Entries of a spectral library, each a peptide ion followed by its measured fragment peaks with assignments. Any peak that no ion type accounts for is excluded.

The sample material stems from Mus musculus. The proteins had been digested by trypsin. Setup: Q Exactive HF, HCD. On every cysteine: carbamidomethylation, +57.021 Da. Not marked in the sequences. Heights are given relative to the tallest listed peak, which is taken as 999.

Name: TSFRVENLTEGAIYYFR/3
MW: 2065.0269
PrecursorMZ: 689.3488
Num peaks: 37
175.119 267 y(1)
189.087 81 b(2)
197.128 69 LT-H2O internal
201.123 292 VE-CO internal
215.139 83 LT internal
229.118 194 VE internal
231.096 103 TE internal
242.149 95 GAI internal
270.107 71 TEG-H2O internal
288.119 96 TEG internal
305.161 71 y(2)-NH3
322.187 97 y(2)
417.708 77 b(7)(2+)
468.227 68 y(3)-NH3
485.250 322 y(3)
516.266 80 b(9)-NH3(2+)
524.774 67 b(9)(2+)
608.805 108 b(11)-H2O(2+)
617.806 66 b(11)(2+)
648.313 914 y(4)
720.368 192 b(6)
744.375 70 y(5)-NH3
761.398 541 y(5)
832.437 199 y(6)
834.410 636 b(7)
889.456 999 y(7)
919.500 221 a(8)
947.492 383 b(8)
1000.481 81 y(8)-H2O
1018.499 617 y(8)
1030.528 142 b(9)-H2O
1048.541 155 b(9)
1119.547 301 y(9)
1177.575 78 b(10)
1234.612 89 b(11)
1277.641 85 a(12)
1305.642 207 b(12)
Probability correct: 99%

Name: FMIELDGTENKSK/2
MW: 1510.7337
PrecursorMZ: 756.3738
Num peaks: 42
120.081 212 F immonium
129.102 239 y(1)-H2O
130.086 67 y(1)-NH3
147.113 97 y(1)
215.139 193 IE-CO internal
216.137 34 y(2)-H2O
217.136 88 MI-CO internal
234.144 137 y(2)
243.133 342 IE internal
245.131 41 MI internal
251.121 956 a(2)
279.116 999 b(2)
356.217 72 IEL internal
362.239 54 y(3)
372.189 41 ENK internal
374.171 96 MIE internal
392.200 220 b(3)
459.256 33 y(4)-NH3
476.284 135 y(4)
493.249 74 a(4)
496.256 48 y(9)(2+)
521.243 158 b(4)
551.773 55 y(10)-H2O(2+)
560.776 67 y(10)(2+)
605.327 56 y(5)
617.319 206 y(11)(2+)
682.839 62 y(12)(2+)
706.373 50 y(6)
745.384 44 y(7)-H2O
746.370 40 y(7)-NH3
747.373 56 prec-H2O(2+)
763.393 559 y(7)
860.412 107 y(8)-H2O
878.420 584 y(8)
973.492 69 y(9)-H2O
974.480 89 y(9)-NH3
991.504 551 y(9)
1102.537 157 y(10)-H2O
1120.548 577 y(10)
1215.609 53 y(11)-H2O
1216.611 67 y(11)-NH3
1233.626 416 y(11)
Probability correct: 99%

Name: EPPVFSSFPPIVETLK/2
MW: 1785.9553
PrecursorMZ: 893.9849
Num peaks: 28
129.102 200 y(1)-H2O
147.112 91 y(1)
169.133 780 PV-CO internal
197.128 268 PV internal
199.107 173 a(2)
209.092 165 b(2)-H2O
227.103 70 b(2)
306.144 153 b(3)-H2O
308.196 67 PPI internal
344.196 85 PVF internal
405.214 357 b(4)-H2O
407.266 66 PPIV internal
431.229 55 PVFS internal
490.285 84 y(4)
536.307 94 PPIVE internal
552.281 244 b(5)-H2O
589.357 123 y(5)
637.354 62 PPIVET internal
639.315 67 b(6)-H2O
799.493 82 y(7)
829.464 91 y(15)(2+)
829.966 106 y(15)(2+) M+1
896.543 999 y(8)
1043.603 251 y(9)
1130.645 200 y(10)
1217.676 538 y(11)
1364.743 283 y(12)
1560.870 143 y(14)
Probability correct: 99%